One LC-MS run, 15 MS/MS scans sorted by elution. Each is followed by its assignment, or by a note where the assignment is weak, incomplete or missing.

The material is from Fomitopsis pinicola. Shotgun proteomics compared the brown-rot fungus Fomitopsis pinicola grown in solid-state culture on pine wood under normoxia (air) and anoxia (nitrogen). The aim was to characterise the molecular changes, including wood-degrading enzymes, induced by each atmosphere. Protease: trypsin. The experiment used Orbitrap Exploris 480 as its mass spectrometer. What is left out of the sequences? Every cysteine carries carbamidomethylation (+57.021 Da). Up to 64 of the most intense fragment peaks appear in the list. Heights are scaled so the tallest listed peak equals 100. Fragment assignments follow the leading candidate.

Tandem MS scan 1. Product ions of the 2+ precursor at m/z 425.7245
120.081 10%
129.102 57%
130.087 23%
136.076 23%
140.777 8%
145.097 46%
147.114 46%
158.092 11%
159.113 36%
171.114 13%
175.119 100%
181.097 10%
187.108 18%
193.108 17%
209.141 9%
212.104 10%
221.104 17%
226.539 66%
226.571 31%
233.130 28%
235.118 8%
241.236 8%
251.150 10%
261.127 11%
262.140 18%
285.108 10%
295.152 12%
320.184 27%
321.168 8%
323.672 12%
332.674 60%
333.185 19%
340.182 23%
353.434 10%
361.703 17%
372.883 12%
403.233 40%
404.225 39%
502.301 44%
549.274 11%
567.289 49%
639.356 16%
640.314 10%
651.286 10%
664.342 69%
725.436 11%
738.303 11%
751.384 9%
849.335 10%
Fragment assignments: 136.076 = Y immonium, 158.092 = y1-NH3, 159.113 = a2, 175.119 = y1, 187.108 = b2, 323.672 = y5-H2O 2+, 332.674 = y5 2+, 404.225 = y3, 549.274 = y4-H2O, 567.289 = y4, 664.342 = y5
Top hit: VSPYTQR (85%)
Mass error: -0.0 ppm
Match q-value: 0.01

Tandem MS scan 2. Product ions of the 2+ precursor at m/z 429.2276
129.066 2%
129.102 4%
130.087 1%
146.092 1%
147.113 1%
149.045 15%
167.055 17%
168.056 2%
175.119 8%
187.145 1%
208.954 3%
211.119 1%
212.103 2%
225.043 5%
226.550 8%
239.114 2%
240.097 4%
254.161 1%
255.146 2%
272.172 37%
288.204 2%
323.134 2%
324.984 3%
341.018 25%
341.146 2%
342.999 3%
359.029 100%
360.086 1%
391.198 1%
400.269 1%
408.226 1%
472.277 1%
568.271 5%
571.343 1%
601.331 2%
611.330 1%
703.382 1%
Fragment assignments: 175.119 = y1, 239.114 = b2-H2O, 240.097 = b2-NH3, 254.161 = y2-H2O, 255.146 = y2-NH3, 272.172 = y2, 341.146 = b3-NH3, 568.271 = b5-H2O, 601.331 = y5
Top hit: QQTIDPR (65%)

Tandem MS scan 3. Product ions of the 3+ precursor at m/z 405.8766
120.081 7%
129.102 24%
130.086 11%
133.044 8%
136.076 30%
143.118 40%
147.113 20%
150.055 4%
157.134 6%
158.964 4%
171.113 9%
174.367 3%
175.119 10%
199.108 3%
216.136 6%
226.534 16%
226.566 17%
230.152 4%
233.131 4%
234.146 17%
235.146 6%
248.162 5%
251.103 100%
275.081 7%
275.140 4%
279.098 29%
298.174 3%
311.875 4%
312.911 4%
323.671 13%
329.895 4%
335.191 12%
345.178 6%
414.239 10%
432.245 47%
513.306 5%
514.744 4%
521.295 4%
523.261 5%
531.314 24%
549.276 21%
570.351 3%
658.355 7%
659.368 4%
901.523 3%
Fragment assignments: 129.102 = y1-H2O, 130.086 = y1-NH3, 133.044 = C(cam) immonium, 143.118 = a2, 147.113 = y1, 171.113 = b2, 230.152 = y2-H2O, 248.162 = y2, 514.744 = y10-NH3 2+, 521.295 = y5, 523.261 = y10 2+, 658.355 = y6
Top hit: GLCGGIHSSVTK (85%)
Mass error: +0.2 ppm
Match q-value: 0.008

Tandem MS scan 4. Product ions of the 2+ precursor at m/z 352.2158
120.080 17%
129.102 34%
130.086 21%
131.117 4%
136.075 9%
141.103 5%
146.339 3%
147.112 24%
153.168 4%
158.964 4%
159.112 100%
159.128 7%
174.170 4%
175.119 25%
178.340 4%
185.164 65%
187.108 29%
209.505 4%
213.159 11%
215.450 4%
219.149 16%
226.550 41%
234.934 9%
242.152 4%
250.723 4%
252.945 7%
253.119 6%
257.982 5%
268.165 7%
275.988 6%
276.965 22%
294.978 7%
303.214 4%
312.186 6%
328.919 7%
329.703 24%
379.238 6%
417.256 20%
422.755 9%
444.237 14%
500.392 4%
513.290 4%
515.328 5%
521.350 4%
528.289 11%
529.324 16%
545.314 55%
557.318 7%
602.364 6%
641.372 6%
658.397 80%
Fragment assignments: no assignments
Top hit: not identified

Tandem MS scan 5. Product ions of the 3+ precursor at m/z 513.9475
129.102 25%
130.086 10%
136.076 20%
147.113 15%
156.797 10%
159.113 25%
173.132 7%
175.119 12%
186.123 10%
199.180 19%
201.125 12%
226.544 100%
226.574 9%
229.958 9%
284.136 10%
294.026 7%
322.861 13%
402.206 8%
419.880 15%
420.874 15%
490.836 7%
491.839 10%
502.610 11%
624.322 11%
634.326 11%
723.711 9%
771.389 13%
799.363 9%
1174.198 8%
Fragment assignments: no assignments
Top hit: no confident match

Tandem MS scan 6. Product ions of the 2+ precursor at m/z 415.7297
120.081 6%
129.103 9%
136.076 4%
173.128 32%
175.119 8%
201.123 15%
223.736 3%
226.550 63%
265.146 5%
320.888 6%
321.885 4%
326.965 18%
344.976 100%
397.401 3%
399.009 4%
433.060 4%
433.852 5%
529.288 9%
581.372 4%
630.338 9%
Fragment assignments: 173.128 = a2, 175.119 = y1, 201.123 = b2, 265.146 = y4 2+, 529.288 = y4, 630.338 = y5
Top hit: TVTPWAR (30%)

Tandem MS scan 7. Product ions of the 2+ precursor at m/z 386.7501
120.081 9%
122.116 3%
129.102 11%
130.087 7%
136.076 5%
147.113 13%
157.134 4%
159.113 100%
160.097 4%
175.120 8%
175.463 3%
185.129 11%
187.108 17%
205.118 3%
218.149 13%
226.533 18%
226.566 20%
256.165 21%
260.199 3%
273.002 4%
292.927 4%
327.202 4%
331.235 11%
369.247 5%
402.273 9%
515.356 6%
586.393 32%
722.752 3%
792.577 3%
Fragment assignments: 129.102 = y1-H2O, 130.087 = y1-NH3, 147.113 = y1, 157.134 = internal AL-CO, 159.113 = a2, 185.129 = internal AL, 187.108 = b2, 218.149 = y2, 256.165 = internal ALA, 331.235 = y3, 369.247 = internal ALAL, 402.273 = y4, 515.356 = y5, 586.393 = y6
Top hit: SVALALAK (95%)
Mass error: +0.3 ppm
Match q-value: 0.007
Protein match: 39kDa subunit of Ndufa9, NADH ubiquinone oxidoreductase (DAEQUDRAFT_769269, A0A165LWC4)
Location: 289-296

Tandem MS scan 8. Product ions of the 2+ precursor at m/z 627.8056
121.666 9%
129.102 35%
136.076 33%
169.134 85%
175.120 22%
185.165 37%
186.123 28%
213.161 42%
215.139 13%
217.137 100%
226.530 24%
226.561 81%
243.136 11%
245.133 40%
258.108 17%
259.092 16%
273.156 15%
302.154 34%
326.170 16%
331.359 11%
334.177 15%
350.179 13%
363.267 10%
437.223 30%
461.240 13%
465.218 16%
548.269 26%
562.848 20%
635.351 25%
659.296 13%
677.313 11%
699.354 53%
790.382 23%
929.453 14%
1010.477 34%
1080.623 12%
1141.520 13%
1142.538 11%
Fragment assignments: no assignments
Top hit: unknown

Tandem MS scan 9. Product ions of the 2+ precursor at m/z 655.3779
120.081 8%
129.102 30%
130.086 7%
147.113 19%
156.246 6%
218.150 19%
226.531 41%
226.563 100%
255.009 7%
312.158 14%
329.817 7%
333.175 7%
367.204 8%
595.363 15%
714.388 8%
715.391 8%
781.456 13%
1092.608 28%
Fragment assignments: 129.102 = y1-H2O, 130.086 = y1-NH3, 147.113 = y1, 218.150 = y2, 312.158 = internal PVD, 333.175 = y3, 595.363 = b5, 715.391 = y7, 781.456 = b7, 1092.608 = b10
Top hit: RLPLDVSPVDAK (90%)
Mass error: +0.8 ppm
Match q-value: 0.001
Protein match: Uncharacterized protein (FOMPIDRAFT_100664, S8F3K6)
Location: 1534-1545

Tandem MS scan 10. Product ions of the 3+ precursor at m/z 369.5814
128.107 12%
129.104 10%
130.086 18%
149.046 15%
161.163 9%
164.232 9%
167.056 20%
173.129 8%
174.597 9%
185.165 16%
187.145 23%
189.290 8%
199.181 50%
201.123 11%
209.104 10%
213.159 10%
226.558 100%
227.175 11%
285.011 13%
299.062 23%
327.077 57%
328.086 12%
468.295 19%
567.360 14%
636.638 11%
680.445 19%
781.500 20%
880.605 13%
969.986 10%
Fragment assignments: 129.104 = y1-H2O, 130.086 = y1-NH3, 199.181 = a2, 227.175 = b2, 468.295 = y4, 567.360 = y5, 680.445 = y6, 781.500 = y7
Top hit: IIVTLVHALK (95%)
Mass error: +0.0 ppm
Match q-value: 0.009
Protein match: acetyl-CoA C-acetyltransferase (FOMPIDRAFT_1025840, S8DPX5)
Location: 382-391

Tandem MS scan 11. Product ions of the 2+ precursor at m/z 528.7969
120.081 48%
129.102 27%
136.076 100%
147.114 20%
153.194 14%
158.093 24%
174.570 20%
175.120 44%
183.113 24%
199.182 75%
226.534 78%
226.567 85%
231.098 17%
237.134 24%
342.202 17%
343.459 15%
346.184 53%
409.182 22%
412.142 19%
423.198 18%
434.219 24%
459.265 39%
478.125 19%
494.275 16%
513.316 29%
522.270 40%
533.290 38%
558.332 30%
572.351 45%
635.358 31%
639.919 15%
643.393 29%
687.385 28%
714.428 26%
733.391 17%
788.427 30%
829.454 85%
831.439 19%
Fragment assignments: no assignments
Top hit: unknown
Several fragments fit a peptide of similar m/z: LLDAAGAVLGR/2 at m/z 528.31, with 175.120 = y1, 342.202 = b3, 572.351 = y6, 643.393 = y7, 714.428 = y8, 829.454 = y9

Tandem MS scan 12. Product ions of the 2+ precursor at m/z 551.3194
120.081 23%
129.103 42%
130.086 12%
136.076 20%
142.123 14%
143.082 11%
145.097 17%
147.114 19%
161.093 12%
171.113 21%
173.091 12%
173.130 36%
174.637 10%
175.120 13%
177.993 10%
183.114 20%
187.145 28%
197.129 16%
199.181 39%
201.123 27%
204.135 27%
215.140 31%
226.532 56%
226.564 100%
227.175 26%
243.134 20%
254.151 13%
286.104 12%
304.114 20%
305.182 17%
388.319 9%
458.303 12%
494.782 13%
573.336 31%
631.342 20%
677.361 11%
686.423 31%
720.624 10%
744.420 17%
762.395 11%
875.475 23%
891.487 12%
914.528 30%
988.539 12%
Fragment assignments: 129.103 = y1-H2O, 130.086 = y1-NH3, 147.114 = y1, 199.181 = a2, 204.135 = y2, 227.175 = b2, 494.782 = y10 2+, 631.342 = y7, 744.420 = y8, 875.475 = y9, 988.539 = y10
Top hit: LLMLGLDAAGK (90%)
Mass error: -1.9 ppm
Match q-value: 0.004
Further peaks fit a co-eluting peptide: TSDILDVIAR/2 at m/z 551.81, with 175.120 = y1, 304.114 = b3, 573.336 = y5, 686.423 = y6, 914.528 = y8

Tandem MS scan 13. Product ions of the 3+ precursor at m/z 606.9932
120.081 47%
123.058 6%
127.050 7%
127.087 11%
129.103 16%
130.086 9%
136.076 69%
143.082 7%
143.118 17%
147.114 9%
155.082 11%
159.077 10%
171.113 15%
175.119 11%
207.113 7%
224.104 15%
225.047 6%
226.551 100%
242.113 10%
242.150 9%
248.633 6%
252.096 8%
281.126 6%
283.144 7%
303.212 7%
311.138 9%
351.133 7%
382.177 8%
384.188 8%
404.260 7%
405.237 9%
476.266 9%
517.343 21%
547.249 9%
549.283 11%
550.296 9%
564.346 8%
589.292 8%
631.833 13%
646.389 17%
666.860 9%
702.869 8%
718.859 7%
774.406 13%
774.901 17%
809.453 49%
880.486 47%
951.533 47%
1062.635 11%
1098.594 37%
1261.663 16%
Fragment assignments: no assignments
Top hit: none found
Several fragments fit a peptide of similar m/z: DGPGSAAYFAAYELTKR/3 at m/z 606.30, with 175.119 = y1, 303.212 = y2, 404.260 = y3, 517.343 = y4, 646.389 = y5, 809.453 = y6, 880.486 = y7, 1098.594 = y9, 1261.663 = y10

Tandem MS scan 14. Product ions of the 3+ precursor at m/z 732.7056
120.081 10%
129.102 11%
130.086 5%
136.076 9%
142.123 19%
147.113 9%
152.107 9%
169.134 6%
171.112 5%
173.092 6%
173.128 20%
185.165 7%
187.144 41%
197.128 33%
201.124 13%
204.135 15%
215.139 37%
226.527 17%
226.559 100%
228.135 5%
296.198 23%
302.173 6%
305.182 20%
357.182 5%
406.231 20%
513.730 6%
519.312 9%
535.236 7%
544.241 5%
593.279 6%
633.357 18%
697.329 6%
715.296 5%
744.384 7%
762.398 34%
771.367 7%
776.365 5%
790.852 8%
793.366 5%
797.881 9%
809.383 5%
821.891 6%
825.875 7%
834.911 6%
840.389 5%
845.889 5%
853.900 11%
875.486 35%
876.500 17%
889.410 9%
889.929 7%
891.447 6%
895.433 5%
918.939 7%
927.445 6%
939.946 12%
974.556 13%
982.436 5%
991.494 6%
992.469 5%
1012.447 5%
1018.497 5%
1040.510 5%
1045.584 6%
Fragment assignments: no assignments
Top hit: no peptide assigned

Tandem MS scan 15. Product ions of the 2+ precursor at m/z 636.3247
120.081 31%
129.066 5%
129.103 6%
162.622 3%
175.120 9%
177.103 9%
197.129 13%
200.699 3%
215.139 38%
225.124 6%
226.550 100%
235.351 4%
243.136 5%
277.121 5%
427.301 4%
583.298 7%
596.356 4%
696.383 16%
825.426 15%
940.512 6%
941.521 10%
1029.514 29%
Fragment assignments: no assignments
Top hit: unidentified